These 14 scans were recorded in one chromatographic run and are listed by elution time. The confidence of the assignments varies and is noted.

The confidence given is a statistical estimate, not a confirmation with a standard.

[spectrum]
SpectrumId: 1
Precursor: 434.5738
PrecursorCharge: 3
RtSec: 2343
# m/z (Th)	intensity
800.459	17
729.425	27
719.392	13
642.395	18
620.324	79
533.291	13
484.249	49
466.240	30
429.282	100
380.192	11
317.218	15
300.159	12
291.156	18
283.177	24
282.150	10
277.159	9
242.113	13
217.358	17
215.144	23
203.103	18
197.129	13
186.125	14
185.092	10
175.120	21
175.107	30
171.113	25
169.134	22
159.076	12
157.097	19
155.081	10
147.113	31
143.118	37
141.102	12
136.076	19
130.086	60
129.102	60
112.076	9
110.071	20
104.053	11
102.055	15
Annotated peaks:
147.113 y1 +K
203.103 b2 +TT
300.159 b3 +P
129.102 y1-H2O
130.086 y1-NH3
185.092 b2-H2O
282.150 b3-H2O
175.107 a2
Candidates: {"TTPSKAQKSPQ[Deamidated]K": "very low", "TTPSKAQ[Deamidated]KSPQK": "very low"}
These differ only in where the modification sits.
Observed mass: 1300.700 Da

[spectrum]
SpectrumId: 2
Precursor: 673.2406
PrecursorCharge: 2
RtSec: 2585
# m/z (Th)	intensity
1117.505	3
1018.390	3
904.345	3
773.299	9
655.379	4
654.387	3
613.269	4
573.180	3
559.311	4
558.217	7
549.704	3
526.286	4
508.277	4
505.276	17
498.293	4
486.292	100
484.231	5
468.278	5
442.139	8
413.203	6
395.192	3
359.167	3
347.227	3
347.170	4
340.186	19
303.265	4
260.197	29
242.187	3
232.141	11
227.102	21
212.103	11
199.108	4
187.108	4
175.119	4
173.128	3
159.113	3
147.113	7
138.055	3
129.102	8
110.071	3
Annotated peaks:
175.119 y1 +R
232.141 y2 +G
347.170 y3 +D
484.231 y4 +H
613.269 y5 +E
773.299 y6 +C[Carbamidomethyl]
904.345 y7 +M
1018.390 y8 +N
558.217 y9++ +P
442.139 b4
573.180 b5 +M
549.704 y9-NH3++
110.071 imm(H)
Candidates: {"C[Pyro-carbamidomethyl]SPNMC[Carbamidomethyl]EHDGR": "medium"}
Observed mass: 1344.467 Da

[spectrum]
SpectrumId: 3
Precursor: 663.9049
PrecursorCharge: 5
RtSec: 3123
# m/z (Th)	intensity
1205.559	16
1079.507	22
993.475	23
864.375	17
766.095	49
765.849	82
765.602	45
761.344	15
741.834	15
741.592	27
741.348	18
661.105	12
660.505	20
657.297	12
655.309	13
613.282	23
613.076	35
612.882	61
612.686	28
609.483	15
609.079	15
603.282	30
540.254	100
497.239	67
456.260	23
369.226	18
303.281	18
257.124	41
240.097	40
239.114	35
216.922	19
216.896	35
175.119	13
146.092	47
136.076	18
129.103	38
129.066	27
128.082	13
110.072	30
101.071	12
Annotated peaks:
175.119 y1 +R
369.226 y3 +PP
456.260 y4 +S
993.475 y9
497.239 y9++
1205.559 y11 +PD
603.282 y11++
612.686 y28^5
257.124 b2 +QQ
239.114 b2-H2O
240.097 b2-NH3
101.071 a1
660.505 prec-NH3^5
110.072 imm(H)
612.882 y28^5 isotope
Candidates: {"QQPPN[Deamidated]SFSQQHSETQGAEKPDPESSHSPPR": "low"}
Observed mass: 3314.488 Da

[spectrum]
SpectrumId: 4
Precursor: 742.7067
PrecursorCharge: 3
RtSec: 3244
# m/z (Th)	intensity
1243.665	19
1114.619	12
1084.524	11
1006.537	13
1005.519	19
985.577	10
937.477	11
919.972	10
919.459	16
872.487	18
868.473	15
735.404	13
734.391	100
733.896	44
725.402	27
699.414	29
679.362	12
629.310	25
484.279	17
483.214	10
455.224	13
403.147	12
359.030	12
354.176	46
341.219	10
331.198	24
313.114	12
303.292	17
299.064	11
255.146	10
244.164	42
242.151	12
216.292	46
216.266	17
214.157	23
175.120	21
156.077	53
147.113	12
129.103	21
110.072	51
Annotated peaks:
156.077 y1 +H
354.176 y3 +PT
455.224 y4 +T
1084.524 y10
1005.519 b9
629.310 b11++ +HD
110.072 imm(H)
Candidates: {"RQPSIASQHHDVTNISTPTH": "fairly high"}
PTMs: none
Molecular formula: C93H148N32O32
Observed mass: 2225.098 Da
Specificity: one end was not made by the enzyme

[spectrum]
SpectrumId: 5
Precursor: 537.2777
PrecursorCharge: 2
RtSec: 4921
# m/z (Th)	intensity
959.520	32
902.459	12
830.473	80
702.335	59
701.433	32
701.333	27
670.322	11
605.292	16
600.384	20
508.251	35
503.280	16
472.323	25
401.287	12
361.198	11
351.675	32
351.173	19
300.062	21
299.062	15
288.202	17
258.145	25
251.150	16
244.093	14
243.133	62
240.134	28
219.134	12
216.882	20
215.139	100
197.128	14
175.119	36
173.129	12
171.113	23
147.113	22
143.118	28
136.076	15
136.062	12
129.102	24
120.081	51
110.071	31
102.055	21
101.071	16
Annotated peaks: none
Candidates: no peptide assigned
Observed mass: 1072.541 Da

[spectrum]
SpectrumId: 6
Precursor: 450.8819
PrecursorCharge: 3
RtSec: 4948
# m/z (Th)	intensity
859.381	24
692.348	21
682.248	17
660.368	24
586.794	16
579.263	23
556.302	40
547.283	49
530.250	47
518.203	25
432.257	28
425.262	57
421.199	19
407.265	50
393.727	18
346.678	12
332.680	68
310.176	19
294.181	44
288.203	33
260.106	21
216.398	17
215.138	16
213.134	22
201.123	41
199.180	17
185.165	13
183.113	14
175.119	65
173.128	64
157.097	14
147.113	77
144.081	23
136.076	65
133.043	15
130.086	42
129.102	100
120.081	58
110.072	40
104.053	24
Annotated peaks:
175.119 y1 +R
288.203 y2 +L
425.262 y3 +H
213.134 y3++
556.302 y4 +M
682.248 b5
586.794 y9-H2O++
133.043 a1
104.053 imm(M)
110.072 imm(H)
136.076 imm(Y)
Candidates: {"C[Carbamidomethyl]DKYDIMHLR": "high"}
PTMs: carbamidomethylation on C1
Molecular formula: C57H91N17O17S2
Species: Homo sapiens
Observed mass: 1349.624 Da

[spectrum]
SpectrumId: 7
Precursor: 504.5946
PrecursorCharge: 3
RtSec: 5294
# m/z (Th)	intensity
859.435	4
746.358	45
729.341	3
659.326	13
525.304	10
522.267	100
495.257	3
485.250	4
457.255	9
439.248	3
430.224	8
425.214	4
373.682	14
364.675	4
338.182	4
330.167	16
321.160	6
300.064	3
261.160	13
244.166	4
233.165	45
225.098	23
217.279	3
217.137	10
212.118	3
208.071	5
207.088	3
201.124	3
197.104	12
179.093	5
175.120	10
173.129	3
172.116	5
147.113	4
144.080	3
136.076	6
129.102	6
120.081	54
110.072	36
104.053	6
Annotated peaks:
147.113 y1 +K
261.160 y2 +N
485.250 b4
746.358 b6 +FN
859.435 b7 +L
129.102 y1-H2O
729.341 b6-NH3
457.255 a4
120.081 imm(F)
136.076 imm(Y)
Candidates: {"LNWAFNLYDINK picked at isotope +1": "very low", "LNWAFNLYDLNK picked at isotope +1": "very low", "MLNTNYHLPPSPK": "very low"}
Observed mass: 1510.762 Da (M+1 peak)

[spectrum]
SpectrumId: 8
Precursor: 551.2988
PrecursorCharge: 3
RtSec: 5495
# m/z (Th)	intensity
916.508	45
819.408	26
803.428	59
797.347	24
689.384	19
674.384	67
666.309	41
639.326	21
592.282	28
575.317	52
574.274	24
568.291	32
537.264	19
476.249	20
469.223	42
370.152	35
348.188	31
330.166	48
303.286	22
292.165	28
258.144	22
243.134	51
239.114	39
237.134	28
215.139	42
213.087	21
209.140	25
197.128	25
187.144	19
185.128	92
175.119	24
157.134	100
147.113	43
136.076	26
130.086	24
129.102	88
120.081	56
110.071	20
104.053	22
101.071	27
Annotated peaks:
330.166 y3 +PVD
237.134 b2 +HV
592.282 b7
819.408 b9 +VQ
574.274 b7-H2O
209.140 a2
101.071 imm(Q)
110.071 imm(H)
136.076 imm(Y)
Candidates: {"HVPGGGSVQIVYKPVD": "medium"}
Observed mass: 1650.875 Da

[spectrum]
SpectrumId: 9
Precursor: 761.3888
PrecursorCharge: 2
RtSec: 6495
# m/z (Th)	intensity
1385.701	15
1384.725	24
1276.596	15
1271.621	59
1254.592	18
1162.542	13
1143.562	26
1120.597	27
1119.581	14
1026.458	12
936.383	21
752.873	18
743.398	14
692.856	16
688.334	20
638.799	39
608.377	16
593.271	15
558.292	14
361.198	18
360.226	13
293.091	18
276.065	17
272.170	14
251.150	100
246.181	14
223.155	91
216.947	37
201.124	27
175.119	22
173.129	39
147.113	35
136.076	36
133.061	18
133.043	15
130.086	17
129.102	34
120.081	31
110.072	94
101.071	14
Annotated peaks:
147.113 y1 +K
246.181 y2 +V
360.226 y3 +N
1143.562 y9
1271.621 y10 +Q
692.856 y11++ +L
251.150 b2 +HL
936.383 b7
1162.542 b9 +LL
1276.596 b10 +N
638.799 b10++
688.334 b11++ +V
129.102 y1-H2O
130.086 y1-NH3
1254.592 y10-NH3
361.198 b3-H2O
223.155 a2
752.873 prec-NH3++
101.071 imm(Q)
110.072 imm(H)
136.076 imm(Y)
Candidates: {"HLQEYQDLLNVK plus a sodium ion in place of a proton (+21.982 Da), site not determined": "fairly high"}
Species: Homo sapiens
Observed mass: 1520.763 Da

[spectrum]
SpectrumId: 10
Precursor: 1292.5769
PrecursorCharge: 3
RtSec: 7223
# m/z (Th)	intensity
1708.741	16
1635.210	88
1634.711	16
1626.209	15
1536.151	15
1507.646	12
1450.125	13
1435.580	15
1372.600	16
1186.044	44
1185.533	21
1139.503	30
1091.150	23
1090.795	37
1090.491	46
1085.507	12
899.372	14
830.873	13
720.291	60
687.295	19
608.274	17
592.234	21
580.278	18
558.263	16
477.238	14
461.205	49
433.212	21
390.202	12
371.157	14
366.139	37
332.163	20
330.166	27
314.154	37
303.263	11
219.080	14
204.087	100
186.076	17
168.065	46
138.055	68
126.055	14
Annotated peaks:
592.234 y4
720.291 y5 +Q
1435.580 y12
830.873 y14++ +PK
1186.044 y22++
1634.711 y31++
219.080 b2 +MS
332.163 b3 +L
461.205 b4 +E
608.274 b5 +F
1626.209 y31-NH3++
314.154 b3-H2O
433.212 a4
580.278 a5
330.166 internal-SLE
371.157 internal-PTGD
390.202 internal-LEF
477.238 internal-SLEF
Candidates: {"MSLEFPTGDSTQPNGGLSHTGTPKPSGVQ[Deamidated]MDQPC[Carbamidomethyl]C[Carbamidomethyl]R": "low", "MSLEFPTGDSTQPN[Deamidated]GGLSHTGTPKPSGVQMDQPC[Carbamidomethyl]C[Carbamidomethyl]R": "very low"}
These differ only in where the modification sits.
Observed mass: 3874.709 Da

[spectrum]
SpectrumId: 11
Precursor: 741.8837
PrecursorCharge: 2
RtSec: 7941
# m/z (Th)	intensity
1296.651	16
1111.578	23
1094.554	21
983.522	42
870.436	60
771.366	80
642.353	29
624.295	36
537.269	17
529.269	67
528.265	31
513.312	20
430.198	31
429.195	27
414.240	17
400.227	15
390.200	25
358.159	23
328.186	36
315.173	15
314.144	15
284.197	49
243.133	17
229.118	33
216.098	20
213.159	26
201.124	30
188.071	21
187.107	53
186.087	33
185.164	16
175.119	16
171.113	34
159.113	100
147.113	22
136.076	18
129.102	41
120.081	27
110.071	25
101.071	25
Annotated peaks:
147.113 y1 +K
390.200 y3 +NE
537.269 y4 +F
624.295 y5 +S
771.366 y6 +F
870.436 y7 +V
983.522 y8 +L
1111.578 y9 +Q
1296.651 y11 +GQ
187.107 b2 +SV
129.102 y1-H2O
1094.554 y9-NH3
159.113 a2
185.164 internal-LV-CO
186.087 internal-GQ
213.159 internal-LV
314.144 internal-GQQ
101.071 imm(Q)
120.081 imm(F)
Candidates: {"SVGQQLVFSFNEK": "high"}
PTMs: none
Molecular formula: C67H103N17O21
Species: Homo sapiens
Observed mass: 1481.753 Da
Specificity: one end was not made by the enzyme

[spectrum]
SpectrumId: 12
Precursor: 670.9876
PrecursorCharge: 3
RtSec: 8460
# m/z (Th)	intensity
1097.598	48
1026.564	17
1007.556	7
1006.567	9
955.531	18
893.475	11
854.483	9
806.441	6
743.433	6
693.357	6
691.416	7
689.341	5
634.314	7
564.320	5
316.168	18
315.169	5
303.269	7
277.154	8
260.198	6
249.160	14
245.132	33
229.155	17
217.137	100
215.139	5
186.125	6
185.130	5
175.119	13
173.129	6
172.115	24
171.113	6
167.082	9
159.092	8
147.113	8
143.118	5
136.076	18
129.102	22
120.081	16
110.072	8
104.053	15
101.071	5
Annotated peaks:
175.119 y1 +R
564.320 y4 +EFI
693.357 y5 +E
806.441 y6 +L
893.475 y7 +S
1006.567 y8 +L
101.071 a1
104.053 imm(M)
120.081 imm(F)
Candidates: {"QMDTN[Deamidated]NDGKLSLEEFIR": "low", "QMDTNN[Deamidated]DGKLSLEEFIR": "very low", "Q[Deamidated]MDTNNDGKLSLEEFIR": "very low"}
These differ only in where the modification sits.
Observed mass: 2009.941 Da

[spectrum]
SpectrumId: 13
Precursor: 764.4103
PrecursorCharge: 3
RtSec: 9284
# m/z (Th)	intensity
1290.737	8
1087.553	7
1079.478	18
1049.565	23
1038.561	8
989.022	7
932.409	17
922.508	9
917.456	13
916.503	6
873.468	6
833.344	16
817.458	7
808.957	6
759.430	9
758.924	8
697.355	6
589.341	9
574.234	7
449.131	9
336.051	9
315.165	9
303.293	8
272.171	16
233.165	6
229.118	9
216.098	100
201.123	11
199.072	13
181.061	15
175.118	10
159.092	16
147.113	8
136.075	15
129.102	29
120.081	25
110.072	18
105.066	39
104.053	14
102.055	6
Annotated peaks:
697.355 y6
1049.565 y10
589.341 y11++ +K
1290.737 y12 +L
989.022 y18++
1038.561 y19++ +V
216.098 b2 +SQ
315.165 b3 +V
199.072 b2-NH3
102.055 imm(E)
110.072 imm(H)
Candidates: {"SQVETDDLILKPGVVHVIDVD": "fairly high"}
PTMs: none
Molecular formula: C101H167N25O35
Species: Homo sapiens
Observed mass: 2290.209 Da
Specificity: one end was not made by the enzyme

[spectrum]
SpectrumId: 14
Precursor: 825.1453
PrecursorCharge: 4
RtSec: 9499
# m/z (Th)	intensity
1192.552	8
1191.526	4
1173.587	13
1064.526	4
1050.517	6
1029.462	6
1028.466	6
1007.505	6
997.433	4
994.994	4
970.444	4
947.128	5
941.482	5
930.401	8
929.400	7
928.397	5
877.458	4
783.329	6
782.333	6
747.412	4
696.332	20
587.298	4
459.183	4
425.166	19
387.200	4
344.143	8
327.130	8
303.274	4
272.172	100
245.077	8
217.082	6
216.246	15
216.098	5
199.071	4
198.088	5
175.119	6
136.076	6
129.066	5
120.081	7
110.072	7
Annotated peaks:
175.119 y1 +R
272.172 y2 +P
387.200 y3 +D
696.332 y6 +PPD
947.128 y26+++
129.066 b2 +AG
216.098 b3 +S
459.183 b5 +EN
198.088 b3-H2O
327.130 b4-H2O
199.071 internal-SE-H2O
217.082 internal-SE
425.166 internal-PPDD
110.072 imm(H)
Candidates: {"AGSENPSISLHVIGLN[Deamidated]GPTHDLEMMPPDDPR": "low"}
Observed mass: 3296.552 Da

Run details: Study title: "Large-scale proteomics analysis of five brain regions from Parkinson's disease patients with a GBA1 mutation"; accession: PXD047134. The analysed material came from Homo sapiens. The enzyme used for digestion was trypsin. Recorded with HCD fragmentation (instrument: Q Exactive HF).